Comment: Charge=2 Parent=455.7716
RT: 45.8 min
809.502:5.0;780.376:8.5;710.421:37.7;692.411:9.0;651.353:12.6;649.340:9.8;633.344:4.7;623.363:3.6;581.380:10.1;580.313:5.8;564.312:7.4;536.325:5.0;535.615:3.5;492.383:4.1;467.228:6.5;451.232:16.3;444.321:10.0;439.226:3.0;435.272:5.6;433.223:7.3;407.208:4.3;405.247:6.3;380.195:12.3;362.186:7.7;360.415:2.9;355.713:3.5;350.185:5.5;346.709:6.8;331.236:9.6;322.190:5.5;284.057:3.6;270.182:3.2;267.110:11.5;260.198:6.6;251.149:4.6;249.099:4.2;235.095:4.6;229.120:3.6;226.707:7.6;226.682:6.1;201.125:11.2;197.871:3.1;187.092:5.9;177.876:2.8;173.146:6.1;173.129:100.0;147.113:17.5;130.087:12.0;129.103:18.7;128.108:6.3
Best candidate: TVEHLAIK - 0.99
Formula: C41H71N11O12 | Monoisotopic mass: 909.5284 Da | Mass error: +0.3 ppm | Observed mass: 909.529 Da | Peptide ends: one end was not made by the enzyme | Order not shown by the fragments: none
Identified fragments: y1-H2O at 129.10, y1-NH3 at 130.09, y1 at 147.11, a2 at 173.13, b2 at 201.13, internal VE at 229.12, internal EH-H2O at 249.10, y2 at 260.20, internal EH at 267.11, internal HLA at 322.19, y3 at 331.24, y6-H2O^2+ at 346.71, y6^2+ at 355.71, internal EHL-H2O at 362.19, internal EHL at 380.20, y7^2+ at 405.25, internal HLAI at 435.27, y4 at 444.32, internal EHLA at 451.23, b4 at 467.23, b5 at 580.31, y5 at 581.38, b6-H2O at 633.34, b6 at 651.35, y6-H2O at 692.41, y6 at 710.42

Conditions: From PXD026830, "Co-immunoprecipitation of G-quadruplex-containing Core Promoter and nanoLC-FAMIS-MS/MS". The sample material stems from Homo sapiens. Recorded for this sample: strain: HEK293T; material: nuclear extract; extract: pull-down with biotinylated G4-containing core promoter DNA; treatment: vehicle (DMSO). Proteolytic enzyme: trypsin. Instrument: Orbitrap Exploris 480; fragmentation: HCD.